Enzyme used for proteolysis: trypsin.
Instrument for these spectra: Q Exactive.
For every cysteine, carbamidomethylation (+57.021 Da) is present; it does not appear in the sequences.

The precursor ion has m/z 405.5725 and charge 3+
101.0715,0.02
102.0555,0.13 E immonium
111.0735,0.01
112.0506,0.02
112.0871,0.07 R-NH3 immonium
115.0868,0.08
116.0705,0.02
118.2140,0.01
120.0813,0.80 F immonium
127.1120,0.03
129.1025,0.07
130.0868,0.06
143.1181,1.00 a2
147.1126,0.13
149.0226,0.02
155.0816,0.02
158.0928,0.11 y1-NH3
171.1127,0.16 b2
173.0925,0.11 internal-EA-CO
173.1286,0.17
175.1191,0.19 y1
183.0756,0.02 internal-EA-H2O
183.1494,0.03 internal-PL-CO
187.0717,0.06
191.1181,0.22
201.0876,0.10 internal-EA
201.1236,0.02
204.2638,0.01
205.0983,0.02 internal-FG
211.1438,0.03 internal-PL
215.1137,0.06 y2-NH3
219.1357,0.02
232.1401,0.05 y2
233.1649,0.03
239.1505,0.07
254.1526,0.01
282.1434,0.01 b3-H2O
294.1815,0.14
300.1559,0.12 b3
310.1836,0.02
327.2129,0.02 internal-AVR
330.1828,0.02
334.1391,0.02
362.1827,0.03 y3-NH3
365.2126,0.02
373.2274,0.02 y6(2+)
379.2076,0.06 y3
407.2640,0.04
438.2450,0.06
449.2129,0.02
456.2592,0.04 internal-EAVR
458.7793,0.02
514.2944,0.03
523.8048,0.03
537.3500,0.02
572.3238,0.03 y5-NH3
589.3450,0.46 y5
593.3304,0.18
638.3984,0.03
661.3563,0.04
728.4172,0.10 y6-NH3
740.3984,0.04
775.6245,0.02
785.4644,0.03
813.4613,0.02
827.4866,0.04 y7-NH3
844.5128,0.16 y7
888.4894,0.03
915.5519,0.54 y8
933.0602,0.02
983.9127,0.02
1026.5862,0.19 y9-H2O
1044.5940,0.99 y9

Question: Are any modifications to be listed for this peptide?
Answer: No.

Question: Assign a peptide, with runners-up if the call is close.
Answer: GLEAVRPLFGR
Reliability: very high

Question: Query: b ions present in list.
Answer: b2 and b3.

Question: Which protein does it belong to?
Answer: UDP-N-acetylmuramoyl-tripeptide--D-alanyl-D-alanine ligase (murF, S6A4N8, Treponema pedis), residues 328 to 338.